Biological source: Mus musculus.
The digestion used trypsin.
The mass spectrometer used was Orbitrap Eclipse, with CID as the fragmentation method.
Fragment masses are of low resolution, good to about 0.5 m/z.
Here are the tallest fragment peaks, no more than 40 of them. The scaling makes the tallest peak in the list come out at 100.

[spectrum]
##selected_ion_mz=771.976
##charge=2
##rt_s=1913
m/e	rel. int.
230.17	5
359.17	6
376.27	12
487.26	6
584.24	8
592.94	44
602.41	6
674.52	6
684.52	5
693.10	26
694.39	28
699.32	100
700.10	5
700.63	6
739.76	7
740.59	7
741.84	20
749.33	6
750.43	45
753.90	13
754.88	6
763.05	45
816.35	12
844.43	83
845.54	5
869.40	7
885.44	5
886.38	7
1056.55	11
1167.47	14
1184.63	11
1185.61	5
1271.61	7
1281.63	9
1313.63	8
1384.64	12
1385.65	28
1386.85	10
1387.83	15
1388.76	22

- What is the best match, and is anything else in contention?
  [TMT6plex]-EGAK[TMT6plex]PPEK[TMT6plex] - confident, 99%

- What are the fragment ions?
  376.27 [y1], 602.41 [y3], 699.32 [y4], 1056.55 [y5], 1184.63 [y7], 592.94 [y7++], 844.43 [b4], 1167.47 [b7], 816.35 [a4], 584.24 [y3-H2O or b7++], 763.05 [precursor-H2O++], 845.54 [b4 isotope], 1185.61 [y7 isotope]